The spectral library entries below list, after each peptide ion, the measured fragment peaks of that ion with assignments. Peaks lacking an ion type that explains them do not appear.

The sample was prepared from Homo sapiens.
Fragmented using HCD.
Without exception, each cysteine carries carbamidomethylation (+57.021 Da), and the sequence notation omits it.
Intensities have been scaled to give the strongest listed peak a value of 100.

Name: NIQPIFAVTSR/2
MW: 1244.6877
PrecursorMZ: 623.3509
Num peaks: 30
101.071 33 imm(Q)
112.087 5 imm(R-NH3)
120.081 31 imm(F)
158.092 6 y1-NH3
173.128 10 VT-CO internal
175.119 19 y1
183.113 18 VT-H2O internal
183.149 18 PI-CO internal
200.139 100 a2
201.123 16 VT internal
211.144 11 PI internal
226.118 4 QP internal
228.134 28 b2
242.150 5 IQ internal
262.152 5 y2
346.171 4 y3-NH3
356.192 11 b3
358.212 8 PIF internal
363.197 8 y3
429.249 11 PIFA internal
462.268 12 y4
500.783 13 y9-H2O++
528.319 5 PIFAV internal
533.305 14 y5
680.373 21 y6
793.455 10 y7
873.481 5 y8-NH3
890.509 94 y8
1001.543 10 y9-NH3
1018.562 18 y9
Estimated probability: 99%